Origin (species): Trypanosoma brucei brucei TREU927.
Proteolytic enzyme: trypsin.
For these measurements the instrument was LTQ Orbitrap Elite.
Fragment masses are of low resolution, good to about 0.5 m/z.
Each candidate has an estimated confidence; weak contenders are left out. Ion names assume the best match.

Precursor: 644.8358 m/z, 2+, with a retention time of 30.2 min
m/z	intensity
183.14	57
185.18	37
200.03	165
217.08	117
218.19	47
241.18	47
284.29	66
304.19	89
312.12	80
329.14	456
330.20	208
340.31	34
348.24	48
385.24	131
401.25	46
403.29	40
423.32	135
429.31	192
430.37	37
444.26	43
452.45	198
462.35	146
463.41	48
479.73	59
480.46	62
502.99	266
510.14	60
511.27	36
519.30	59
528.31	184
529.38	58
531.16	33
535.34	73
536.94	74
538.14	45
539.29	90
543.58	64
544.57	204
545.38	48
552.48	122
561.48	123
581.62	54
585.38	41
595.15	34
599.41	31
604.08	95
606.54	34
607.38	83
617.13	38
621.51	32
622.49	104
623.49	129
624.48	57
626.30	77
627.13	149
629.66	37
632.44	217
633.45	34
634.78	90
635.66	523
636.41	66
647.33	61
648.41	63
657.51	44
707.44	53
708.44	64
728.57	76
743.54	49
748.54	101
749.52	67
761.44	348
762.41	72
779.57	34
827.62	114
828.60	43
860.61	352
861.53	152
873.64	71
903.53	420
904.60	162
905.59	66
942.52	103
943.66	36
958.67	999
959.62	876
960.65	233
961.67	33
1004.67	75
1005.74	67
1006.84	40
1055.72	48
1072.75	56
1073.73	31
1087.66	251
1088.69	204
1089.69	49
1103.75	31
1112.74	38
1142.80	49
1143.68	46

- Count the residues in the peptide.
  12 amino acid residues.

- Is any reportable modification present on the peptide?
  No modification to report.

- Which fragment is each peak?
  218.19 = y2 +AK, 462.35 = y4 +DE, 561.48 = y5 +V, 632.44 = y6 +A, 761.44 = y7 +E, 860.61 = y8 +V, 959.62 = y9 +V, 1072.75 = y10 +I, 217.08 = b2 +SE, 429.31 = b4 +IV, 528.31 = b5 +V, 657.51 = b6 +E, 728.57 = b7 +A, 827.62 = b8 +V, 942.52 = b9 +D, 444.26 = y4-H2O, 743.54 = y7-H2O, 1055.72 = y10-NH3, 401.25 = a4, 635.66 = parent-H2O++, 430.37 = b4 isotope, 463.41 = y4 isotope, 529.38 = b5 isotope, 633.45 = y6 isotope, 762.41 = y7 isotope, 828.60 = b8 isotope, 861.53 = y8 isotope, 943.66 = b9 isotope, 960.65 = y9 isotope, 1073.73 = y10 isotope

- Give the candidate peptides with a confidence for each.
  1) SEIVVEAVDEAK (99%)

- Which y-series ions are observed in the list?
  y2, y4, y5, y6, y7, y8, y9 and y10.

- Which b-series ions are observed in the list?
  b2, b4, b5, b6, b7, b8 and b9.

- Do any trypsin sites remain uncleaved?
  None were missed.